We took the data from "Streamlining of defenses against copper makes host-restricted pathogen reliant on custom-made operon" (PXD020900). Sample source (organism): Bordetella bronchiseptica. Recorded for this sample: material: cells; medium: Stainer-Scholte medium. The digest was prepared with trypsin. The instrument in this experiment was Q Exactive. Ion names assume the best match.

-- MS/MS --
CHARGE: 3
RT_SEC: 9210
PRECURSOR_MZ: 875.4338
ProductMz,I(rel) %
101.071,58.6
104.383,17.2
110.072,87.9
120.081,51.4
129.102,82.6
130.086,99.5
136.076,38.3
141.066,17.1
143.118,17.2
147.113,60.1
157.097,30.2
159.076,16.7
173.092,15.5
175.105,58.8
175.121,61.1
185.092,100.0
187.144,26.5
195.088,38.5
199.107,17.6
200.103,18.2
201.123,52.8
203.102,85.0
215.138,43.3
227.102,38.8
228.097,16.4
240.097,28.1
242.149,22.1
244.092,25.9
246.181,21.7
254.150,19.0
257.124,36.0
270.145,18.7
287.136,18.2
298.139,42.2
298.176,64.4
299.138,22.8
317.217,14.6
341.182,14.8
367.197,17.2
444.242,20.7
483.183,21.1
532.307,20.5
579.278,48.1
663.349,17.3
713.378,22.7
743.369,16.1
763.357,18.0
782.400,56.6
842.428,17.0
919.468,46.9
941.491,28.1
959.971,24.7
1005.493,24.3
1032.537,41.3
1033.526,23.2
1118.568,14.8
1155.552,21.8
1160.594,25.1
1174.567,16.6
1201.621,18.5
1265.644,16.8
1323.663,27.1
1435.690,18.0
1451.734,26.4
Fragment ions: Imm-Q = 101.071, Imm-H = 110.072, y1-H2O = 129.102, y1-NH3 = 130.086, Imm-Y = 136.076, SA-H2O internal = 141.066, y1 = 147.113, SA internal = 159.076, a2 = 175.105, b2-H2O = 185.092, TL-CO internal = 187.144, AQ internal = 200.103, LS internal = 201.123, b2 = 203.102, TL internal = 215.138, IQ internal = 242.149, QD internal = 244.092, y2 = 246.181, QQ internal = 257.124, SAQ internal = 287.136, b3-H2O = 298.176, y3 = 317.217, y5 = 532.307, y7 = 782.400, y8 = 919.468, y16-NH3^2 = 959.971, y9 = 1032.537, b11-H2O = 1155.552, y10 = 1160.594, y11 = 1323.663, y12 = 1451.734
Peptide: TTLSSAQQQDIQYQLHSYTNAVK (prob. 99%)
Mods: none; Molecular formula: C113H178N32O40; Monoisotopic mass: 2623.2878 Da; Explained intensity: 62%; Bonds covered: 11 of 22; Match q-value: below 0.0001; From protein: Aminotransferase, class III (L490_1664, A0ABR4RCC0); Taxon: Bordetella bronchiseptica; Neutral mass: 2623.280 Da; Order not shown by the fragments: L3-I11, S17-Y18, T19-N20